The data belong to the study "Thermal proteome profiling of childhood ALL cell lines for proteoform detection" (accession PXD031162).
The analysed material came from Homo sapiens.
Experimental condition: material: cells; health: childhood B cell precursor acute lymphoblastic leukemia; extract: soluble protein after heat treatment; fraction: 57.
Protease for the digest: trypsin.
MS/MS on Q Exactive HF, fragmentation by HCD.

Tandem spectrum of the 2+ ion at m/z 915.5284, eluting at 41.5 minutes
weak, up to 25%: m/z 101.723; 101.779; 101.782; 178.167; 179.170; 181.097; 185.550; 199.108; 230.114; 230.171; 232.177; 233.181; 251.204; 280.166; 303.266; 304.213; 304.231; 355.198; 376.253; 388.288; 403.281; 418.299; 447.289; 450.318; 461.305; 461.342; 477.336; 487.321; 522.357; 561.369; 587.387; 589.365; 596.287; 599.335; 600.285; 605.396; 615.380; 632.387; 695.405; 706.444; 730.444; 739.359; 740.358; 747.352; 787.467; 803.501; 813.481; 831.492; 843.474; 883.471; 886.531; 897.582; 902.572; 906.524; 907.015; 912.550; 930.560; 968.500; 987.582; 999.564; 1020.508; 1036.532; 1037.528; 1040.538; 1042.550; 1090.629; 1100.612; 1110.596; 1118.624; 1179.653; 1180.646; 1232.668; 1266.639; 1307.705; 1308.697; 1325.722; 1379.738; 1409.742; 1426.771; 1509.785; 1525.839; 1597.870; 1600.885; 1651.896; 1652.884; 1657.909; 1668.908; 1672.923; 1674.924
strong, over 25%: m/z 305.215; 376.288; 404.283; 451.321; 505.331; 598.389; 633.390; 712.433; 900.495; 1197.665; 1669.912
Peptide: [TMTpro]-VTQPTVGMNFK[TMTpro]
Assignment confidence: confident
Error: +3.1 ppm | Bond coverage: 10 of 10 | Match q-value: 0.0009 | Protein's organism: Homo sapiens | Residues whose order the peaks leave open: none
Peak identities:
b3 633.39
b1 404.28
y8 1197.67
y5 900.50
y1 451.32
b2 505.33
a1 376.29
intact tag 305.22
y3 712.43
y2 598.39
b3-H2O 615.38
a3 605.40
b5 831.49
b6 930.56
y6 999.56
y10 1426.77
y4 843.47
b7 987.58
p-NH3++ 907.02
y9-NH3 1308.70
b6-H2O 912.55
b2-H2O 487.32
b8 1118.62
y7 1100.61
b9 1232.67
y8-NH3 1180.65
y8-H2O 1179.65
b5-H2O 813.48
b10 1379.74
y3-NH3 695.41
a5 803.50
y9 1325.72
p-H2O++ 906.52
y5-NH3 883.47
int(TQ) 230.11
int(PTVG) 355.20
int(PTVGMN) 600.29
y9-H2O 1307.71
y8++ 599.34
y10-NH3 1409.74
a2 477.34
int(PT) 199.11
int(PT-H2O) 181.10
b4 730.44
a8 1090.63